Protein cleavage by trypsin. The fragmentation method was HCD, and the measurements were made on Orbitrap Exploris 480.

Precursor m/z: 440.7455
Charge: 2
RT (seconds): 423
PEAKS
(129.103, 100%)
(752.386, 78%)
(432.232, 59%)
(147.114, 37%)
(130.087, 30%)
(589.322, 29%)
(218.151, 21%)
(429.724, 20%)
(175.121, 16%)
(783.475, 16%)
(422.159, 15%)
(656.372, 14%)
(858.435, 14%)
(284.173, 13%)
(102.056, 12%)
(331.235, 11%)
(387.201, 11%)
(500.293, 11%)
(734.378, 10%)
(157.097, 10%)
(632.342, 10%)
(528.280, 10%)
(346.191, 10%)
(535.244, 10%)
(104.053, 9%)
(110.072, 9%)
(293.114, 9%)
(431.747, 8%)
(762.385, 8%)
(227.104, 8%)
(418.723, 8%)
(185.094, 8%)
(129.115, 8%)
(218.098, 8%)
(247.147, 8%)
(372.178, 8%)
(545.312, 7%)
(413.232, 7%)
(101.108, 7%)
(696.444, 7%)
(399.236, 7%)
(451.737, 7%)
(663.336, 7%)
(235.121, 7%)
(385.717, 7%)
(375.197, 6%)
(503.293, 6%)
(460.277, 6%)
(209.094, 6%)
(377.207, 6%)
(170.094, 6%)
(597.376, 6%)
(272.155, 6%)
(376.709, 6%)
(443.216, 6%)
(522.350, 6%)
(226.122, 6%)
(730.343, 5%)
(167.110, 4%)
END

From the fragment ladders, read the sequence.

For precursor m/z 440.7455 and charge 2+: neutral mass 879.476 Da.

y ladder, starting at 19.018 for water plus a proton, read from the C-terminus:
y1 147.114: +128.096 = K
y2 218.151: +71.037 = A
y3 331.235: +113.084 = L/I
y4 460.277: +129.042 = E
y5 589.322: +129.045 = E
y6 752.386: +163.064 = Y
What is left from the last y ion to MH+: 128.10 = K

From the N-terminus, the b series, with one proton (1.007) as its origin:
b 663.336: +662.329 = an unread stretch
b 734.378: +71.042 = A
Subtract the last b ion from the whole peptide (MH+, less water): 128.10 = K

KYEELAK matches; calculated mass 879.470 Da. The steps do not tell L from I, so the letters chosen there are not shown by the ladders.

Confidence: confident
Ions assigned: 129.103: y1-H2O, 752.386: y6, 432.232: parent-NH3^2+, 147.114: y1, 130.087: y1-NH3, 589.322: y5, 218.151: y2, 422.159: int. YEE, 102.056: Imm-E, 331.235: y3, 734.378: b6, 535.244: int. YEEL, 372.178: int. EEL, 101.108: a1, 663.336: b5, 460.277: y4, 443.216: int. EELA